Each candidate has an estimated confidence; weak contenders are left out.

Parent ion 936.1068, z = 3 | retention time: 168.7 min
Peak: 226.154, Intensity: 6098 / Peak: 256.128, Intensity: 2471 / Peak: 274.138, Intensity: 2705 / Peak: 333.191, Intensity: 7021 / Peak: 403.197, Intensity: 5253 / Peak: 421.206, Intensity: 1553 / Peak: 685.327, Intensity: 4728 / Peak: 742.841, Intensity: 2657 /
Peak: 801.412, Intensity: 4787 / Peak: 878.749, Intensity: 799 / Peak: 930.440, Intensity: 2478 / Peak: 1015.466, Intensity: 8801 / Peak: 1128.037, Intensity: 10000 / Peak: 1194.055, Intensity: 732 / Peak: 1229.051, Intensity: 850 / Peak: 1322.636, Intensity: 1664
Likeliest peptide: TATFMPKPLYGDN(deam)GSGMHVHMSIWK
Match confidence: 0.65
Close rivals: TATFMPKPLYGDN(deam)GSGMHVHMSLWK (confidence 0.25)
Measured neutral mass: 2805.299 Da
Assignments under the best match:
m/z 333.19: y2 +WK
m/z 801.41: y6
m/z 685.33: y12 2+
m/z 742.84: y13 2+ +N(deam)
m/z 1015.47: y18 2+
m/z 1128.04: y20 2+ +PK
m/z 878.75: y23 3+ +TFM
m/z 274.14: b3 +TAT
m/z 421.21: b4 +F
m/z 1322.64: b12
m/z 256.13: b3-H2O
m/z 403.20: b4-H2O
m/z 1229.05: b23-NH3 2+
m/z 930.44: parent-NH3 3+
m/z 226.15: int. PK

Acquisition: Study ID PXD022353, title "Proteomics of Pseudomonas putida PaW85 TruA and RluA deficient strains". The sample comes from Pseudomonas putida KT2440. The sample: strain: PaW85 (KT2440 isogenic); material: whole cells; genotype: rluA deletion; medium: M9 glucose + casamino acids; time: mid-log phase. Proteolysis was carried out with trypsin. Data were collected on LTQ Orbitrap XL.